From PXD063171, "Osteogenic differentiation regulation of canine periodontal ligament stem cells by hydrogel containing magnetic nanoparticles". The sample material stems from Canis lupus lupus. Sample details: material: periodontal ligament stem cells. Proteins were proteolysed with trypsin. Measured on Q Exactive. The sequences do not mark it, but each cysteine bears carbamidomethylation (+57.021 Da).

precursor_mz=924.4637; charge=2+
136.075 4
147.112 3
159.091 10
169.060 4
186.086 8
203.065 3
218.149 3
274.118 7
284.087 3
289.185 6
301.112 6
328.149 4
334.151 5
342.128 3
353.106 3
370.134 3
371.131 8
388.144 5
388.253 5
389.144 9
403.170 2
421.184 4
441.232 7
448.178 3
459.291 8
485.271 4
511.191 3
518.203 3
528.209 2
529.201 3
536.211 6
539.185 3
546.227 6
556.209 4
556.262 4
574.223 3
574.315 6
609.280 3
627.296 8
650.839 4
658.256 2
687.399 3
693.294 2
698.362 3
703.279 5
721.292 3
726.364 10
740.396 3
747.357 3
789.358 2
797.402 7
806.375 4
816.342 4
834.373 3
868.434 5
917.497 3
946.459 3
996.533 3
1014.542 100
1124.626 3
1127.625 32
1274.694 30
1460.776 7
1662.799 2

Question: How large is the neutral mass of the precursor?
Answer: M = (m/z − 1.00728) × 2 = 1846.913 Da.

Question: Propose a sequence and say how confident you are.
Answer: GQDSWFLPTEIDAVAAK 0.99

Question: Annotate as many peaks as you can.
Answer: 147.112 = y1+ | 218.149 = y2+ | 289.185 = y3+ | 388.253 = y4+ | 459.291 = y5+ | 574.315 = y6+ | 687.399 = y7+ | 917.497 = y9+ | 1014.542 = y10+ | 1127.625 = y11+ | 1274.694 = y12+ | 1460.776 = y13+ | 186.086 = b2+ | 301.112 = b3+ | 388.144 = b4+ | 574.223 = b5+ | 721.292 = b6+ | 834.373 = b7+ | 996.533 = y10-H2O+ | 169.060 = b2-NH3+ | 284.087 = b3-NH3+ | 370.134 = b4-H2O+ | 556.209 = b5-H2O+ | 703.279 = b6-H2O+ | 546.227 = a5+ | 693.294 = a6+ | 806.375 = a7+ | 203.065 = internal-DS | 274.118 = internal-SW | 328.149 = internal-PTE | 334.151 = internal-WF | 371.131 = internal-DSW-H2O | 389.144 = internal-DSW | 421.184 = internal-SWF | 441.232 = internal-LPTE | 536.211 = internal-DSWF | 556.262 = internal-PTEID | 627.296 = internal-PTEIDA | 159.091 = imm. W

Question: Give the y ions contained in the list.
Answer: y1, y2, y3, y4, y5, y6, y7, y9, y10, y11, y12 and y13.

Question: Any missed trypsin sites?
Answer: There are none.